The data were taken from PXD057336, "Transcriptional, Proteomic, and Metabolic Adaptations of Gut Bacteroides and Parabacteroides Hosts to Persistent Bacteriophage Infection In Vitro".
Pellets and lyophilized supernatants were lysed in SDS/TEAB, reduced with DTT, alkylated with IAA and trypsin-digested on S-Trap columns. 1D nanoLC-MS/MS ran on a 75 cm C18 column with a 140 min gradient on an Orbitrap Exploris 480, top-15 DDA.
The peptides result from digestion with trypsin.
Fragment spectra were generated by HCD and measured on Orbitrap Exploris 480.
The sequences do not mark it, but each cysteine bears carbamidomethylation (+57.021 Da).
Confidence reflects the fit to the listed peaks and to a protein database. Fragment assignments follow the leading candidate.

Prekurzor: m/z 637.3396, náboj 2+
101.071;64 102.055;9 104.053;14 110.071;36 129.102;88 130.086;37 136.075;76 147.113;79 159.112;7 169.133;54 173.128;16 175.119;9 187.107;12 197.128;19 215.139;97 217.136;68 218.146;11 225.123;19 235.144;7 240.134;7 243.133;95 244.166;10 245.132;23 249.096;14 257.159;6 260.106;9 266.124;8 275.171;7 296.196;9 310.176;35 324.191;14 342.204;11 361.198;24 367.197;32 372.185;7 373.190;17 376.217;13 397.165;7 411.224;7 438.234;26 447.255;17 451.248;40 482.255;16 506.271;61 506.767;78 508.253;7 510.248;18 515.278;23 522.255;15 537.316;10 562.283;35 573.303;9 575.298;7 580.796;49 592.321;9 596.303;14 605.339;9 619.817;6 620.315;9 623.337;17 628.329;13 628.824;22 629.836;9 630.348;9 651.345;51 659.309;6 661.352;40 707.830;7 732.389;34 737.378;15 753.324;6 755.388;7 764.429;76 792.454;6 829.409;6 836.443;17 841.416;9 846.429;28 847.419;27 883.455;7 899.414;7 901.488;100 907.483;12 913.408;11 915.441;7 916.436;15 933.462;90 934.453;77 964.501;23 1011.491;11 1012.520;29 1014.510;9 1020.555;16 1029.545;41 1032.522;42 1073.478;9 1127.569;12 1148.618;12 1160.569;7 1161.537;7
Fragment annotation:
101.071 → Q immonium
104.053 → M immonium
110.071 → H immonium
129.102 → y1-18
130.086 → y1-17
136.075 → Y immonium
147.113 → y1
217.136 → a2
245.132 → b2
260.106 → MQ internal
266.124 → QH internal
310.176 → y2
367.197 → y3
373.190 → b3
397.165 → MQH internal
438.234 → y4
451.248 → y8^2+
482.255 → a4
506.767 → y9-17^2+
510.248 → b4
515.278 → y9^2+
580.796 → y10^2+
623.337 → b5
628.329 → p-18^2+
628.824 → p-17^2+
651.345 → y6
737.378 → b6
764.429 → y7
836.443 → b7
901.488 → y8
907.483 → b8
964.501 → b9
1012.520 → y9-17
1029.545 → y9
1127.569 → b10
First choice: LMQHLNVAGYK, 99%
Modified residues: none
Formula: C57H92N16O15S
Theoretical neutral mass: 1272.6649 Da
Cleavages seen: 10 of 10
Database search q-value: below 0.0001
Observed mass: 1272.665 Da
Order not fixed by the main ion series: none
Likely also present: ELVSNAVDATQK, charge 2, m/z 637.83; its peaks: b2 243.133, y2 275.171, b3 342.204, y3 376.217, y4 447.255, y5 562.283, y6 661.352, y7 732.389, y8 846.429, y9 933.462